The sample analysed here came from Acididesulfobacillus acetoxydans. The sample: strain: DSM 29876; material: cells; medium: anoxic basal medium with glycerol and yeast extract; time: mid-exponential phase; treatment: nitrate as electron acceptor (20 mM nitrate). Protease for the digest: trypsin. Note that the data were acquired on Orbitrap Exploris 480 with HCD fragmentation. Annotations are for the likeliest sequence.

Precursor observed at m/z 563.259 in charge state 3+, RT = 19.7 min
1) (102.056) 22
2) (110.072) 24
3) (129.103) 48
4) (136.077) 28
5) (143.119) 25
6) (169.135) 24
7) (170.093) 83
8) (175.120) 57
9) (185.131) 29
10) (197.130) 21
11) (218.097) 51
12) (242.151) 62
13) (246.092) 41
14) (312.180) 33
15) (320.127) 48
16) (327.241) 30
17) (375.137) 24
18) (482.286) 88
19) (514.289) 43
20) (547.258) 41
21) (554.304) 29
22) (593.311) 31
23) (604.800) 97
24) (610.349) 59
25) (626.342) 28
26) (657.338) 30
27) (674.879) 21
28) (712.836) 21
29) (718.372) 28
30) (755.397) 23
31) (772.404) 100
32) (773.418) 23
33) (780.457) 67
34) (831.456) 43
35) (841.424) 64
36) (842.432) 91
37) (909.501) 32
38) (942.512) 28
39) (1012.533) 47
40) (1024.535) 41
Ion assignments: 175.120 is y1; 312.180 is y2; 482.286 is y4; 610.349 is y5; 780.457 is y7; 909.501 is y8; 1024.535 is y9; 593.311 is y5-NH3; 102.056 is immonium E; 110.072 is immonium H
Match: NM[+15.9949]ESWDEGLQGIHR
Estimated probability: 0.60
Other contenders: NMESW[+15.9949]DEGLQGIHR, 0.40
The peaks do not settle the modification site.
Protein: 4-hydroxy-3-methylbut-2-enyl diphosphate reductase (ispH, A0A8S0WGN4); Position in protein: 311-324